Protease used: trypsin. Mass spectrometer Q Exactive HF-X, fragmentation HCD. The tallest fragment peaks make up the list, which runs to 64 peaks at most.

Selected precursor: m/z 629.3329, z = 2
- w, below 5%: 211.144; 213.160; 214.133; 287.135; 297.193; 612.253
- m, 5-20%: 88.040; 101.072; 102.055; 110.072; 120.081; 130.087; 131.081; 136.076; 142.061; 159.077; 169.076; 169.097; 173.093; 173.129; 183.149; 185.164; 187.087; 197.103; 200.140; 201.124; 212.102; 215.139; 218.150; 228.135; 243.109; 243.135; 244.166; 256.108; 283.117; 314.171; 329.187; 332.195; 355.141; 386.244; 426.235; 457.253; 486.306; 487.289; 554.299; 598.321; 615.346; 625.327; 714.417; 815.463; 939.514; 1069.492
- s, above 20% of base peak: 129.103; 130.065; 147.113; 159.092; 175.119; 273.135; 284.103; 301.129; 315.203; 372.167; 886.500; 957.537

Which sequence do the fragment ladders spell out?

The 2+ precursor at m/z 629.3329 corresponds to a neutral mass of 1256.651 Da.

Take water plus a proton (19.018) as the start and read the y series from the C-terminus:
y1 147.113: +128.095 = K
y2 218.150: +71.037 = A
y3 315.203: +97.053 = P
y4 386.244: +71.041 = A
y5 487.289: +101.045 = T
y6 615.346: +128.057 = Q
y7 714.417: +99.071 = V
y8 815.463: +101.046 = T
y9 886.500: +71.037 = A
y10 957.537: +71.037 = A
The whole peptide (MH+) lies 300.12 above the last y ion, matching a gap (could be H + Y, or N + W, in either order)

b series | from N-terminus | start H+ (1.007):
b2 301.129: +300.122 = a gap (could be H + Y, or N + W, in either order)
b3 372.167: +71.038 = A

These singly charged ions give only part of the sequence: {300.122}AATVQTAPAK.

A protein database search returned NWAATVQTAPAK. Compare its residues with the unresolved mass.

NW weighs 300.122, for the gap of 300.122.
Total: 1256.651 Da calculated, 1256.651 Da from the precursor.

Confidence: 99%
Ion assignments:
147.113 y1
218.150 y2
315.203 y3
386.244 y4
487.289 y5
615.346 y6
714.417 y7
815.463 y8
886.500 y9
957.537 y10
301.129 b2
372.167 b3
129.103 y1-H2O
130.087 y1-NH3
200.140 y2-H2O
201.124 y2-NH3
297.193 y3-H2O
598.321 y6-NH3
283.117 b2-H2O
284.103 b2-NH3
355.141 b3-NH3
273.135 a2
169.097 int AP
173.093 int AT
228.135 int VQ
101.072 Q immonium
159.092 W immonium